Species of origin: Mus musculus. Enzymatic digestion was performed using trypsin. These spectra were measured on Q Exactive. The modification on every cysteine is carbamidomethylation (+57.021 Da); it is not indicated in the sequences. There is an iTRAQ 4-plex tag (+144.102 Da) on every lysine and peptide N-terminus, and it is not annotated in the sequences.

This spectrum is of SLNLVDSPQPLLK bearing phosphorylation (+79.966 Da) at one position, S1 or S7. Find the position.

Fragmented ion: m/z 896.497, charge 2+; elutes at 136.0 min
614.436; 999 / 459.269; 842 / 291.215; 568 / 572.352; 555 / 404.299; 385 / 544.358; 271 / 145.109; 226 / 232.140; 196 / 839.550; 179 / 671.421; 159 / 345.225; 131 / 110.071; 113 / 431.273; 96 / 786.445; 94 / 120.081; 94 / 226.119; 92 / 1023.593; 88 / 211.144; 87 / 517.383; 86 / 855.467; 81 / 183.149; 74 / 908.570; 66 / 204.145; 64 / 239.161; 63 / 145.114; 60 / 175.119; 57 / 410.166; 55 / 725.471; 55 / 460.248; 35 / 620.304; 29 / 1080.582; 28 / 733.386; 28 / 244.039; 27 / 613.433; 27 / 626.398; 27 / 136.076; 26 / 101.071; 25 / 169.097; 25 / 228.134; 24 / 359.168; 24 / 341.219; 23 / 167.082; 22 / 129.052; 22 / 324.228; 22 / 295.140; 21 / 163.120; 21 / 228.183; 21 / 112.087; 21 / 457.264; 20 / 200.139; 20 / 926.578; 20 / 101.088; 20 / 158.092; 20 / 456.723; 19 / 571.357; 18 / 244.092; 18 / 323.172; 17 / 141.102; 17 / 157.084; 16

b1 at 232.140, b3 at 459.269 and b4 at 572.352 will fit S7 but will not fit S1. Localized to S7: SLNLVDS[+79.9663]PQPLLK.

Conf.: secure
Peak assignments: 614.436: y4; 459.269: b3; 291.215: y1; 572.352: b4; 404.299: y2; 544.358: a4; 145.109: whole tag; 232.140: b1; 839.550: y6; 671.421: b5; 345.225: b2; 431.273: a3; 786.445: b6; 226.119: int. PQ; 1023.593: y8-H3PO4; 211.144: int. PL; 517.383: y3; 855.467: b7-H3PO4; 183.149: int. PL-CO; 908.570: y7-H3PO4; 204.145: a1; 725.471: y5-NH3; 1080.582: b9-H3PO4; 101.071: imm Q; 228.134: int. LN; 341.219: int. LNL; 324.228: int. PLL; 200.139: int. LN-CO; 323.172: int. PQP